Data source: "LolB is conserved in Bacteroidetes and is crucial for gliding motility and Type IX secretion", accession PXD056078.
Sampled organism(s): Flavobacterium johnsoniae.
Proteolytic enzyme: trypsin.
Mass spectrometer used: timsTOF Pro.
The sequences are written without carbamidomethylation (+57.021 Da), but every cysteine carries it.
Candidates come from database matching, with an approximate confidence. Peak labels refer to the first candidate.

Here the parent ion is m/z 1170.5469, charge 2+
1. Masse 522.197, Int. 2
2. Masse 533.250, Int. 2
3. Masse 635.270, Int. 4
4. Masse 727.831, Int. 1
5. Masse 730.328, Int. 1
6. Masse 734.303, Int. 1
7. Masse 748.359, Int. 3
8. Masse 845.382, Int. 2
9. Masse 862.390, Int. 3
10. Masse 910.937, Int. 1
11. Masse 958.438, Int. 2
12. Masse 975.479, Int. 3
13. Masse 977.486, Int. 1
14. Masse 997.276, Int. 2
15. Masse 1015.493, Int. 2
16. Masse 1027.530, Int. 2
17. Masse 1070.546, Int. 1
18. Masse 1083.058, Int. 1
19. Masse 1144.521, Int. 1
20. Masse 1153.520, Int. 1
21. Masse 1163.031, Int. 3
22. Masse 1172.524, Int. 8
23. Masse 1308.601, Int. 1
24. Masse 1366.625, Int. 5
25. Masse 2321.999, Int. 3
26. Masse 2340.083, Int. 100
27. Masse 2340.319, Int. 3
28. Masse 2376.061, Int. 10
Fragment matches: 1308.601 (y10); 635.270 (b5); 748.359 (b6 +L); 862.390 (b7 +N); 975.479 (b8 +L); 845.382 (b7-17); 2340.083 (precursor)
Candidates, best first: {"YDDQILNLGPFEQQFNENR": 0.90}
Formula: C103H150N28O35 | Theoretical neutral mass: 2339.0818 Da | Error: -1.1 ppm | Explained intensity: 68% | Backbone bonds with an ion: 5 of 18 | Source protein: Carbohydrate family 9 binding domain-like (SAMN05444388_101140, A0A1M5FWE4) | Species: Flavobacterium johnsoniae | Order not fixed by the main ion series: Y1-I5, P10-R19